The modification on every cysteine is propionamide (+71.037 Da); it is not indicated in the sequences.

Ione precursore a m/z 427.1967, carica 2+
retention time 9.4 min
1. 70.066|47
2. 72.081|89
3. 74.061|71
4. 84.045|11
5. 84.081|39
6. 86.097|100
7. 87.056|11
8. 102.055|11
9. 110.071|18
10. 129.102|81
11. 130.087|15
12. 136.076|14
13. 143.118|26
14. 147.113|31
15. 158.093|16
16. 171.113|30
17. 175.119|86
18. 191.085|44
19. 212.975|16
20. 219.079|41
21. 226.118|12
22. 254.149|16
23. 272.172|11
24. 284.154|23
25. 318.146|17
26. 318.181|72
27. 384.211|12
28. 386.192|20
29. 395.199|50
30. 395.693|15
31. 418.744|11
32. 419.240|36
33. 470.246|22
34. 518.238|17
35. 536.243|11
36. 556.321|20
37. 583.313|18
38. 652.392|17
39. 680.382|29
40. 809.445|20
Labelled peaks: [(72.081, "Imm-V"), (84.081, "Imm-K-17"), (87.056, "Imm-N"), (129.102, "y1-18"), (130.087, "y1-17"), (147.113, "y1"), (191.085, "a2"), (219.079, "b2"), (254.149, "b3-64"), (318.146, "b3"), (318.181, "y3"), (395.199, "prec-64^2"), (518.238, "y4-18"), (536.243, "y4")]
Putative IDs:
1) M(ox)AVW(diox)GNK, 0.90
Mods: oxidation on M1 and dioxidation on W4
Calculated mass: 852.3800 Da
Precursor mass error: -1.3 ppm
Intensity explained: 43%
Cleavages seen: 4 of 6
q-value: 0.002
Residues whose order the peaks leave open: M1-A2, G5-N6

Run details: The sample was obtained from Bos taurus. Sample details: strain: German Holstein; material: kidney cortex and medulla; medium: total mixed ration, 15% crude protein. Digestion: trypsin. Spectra from Q Exactive HF.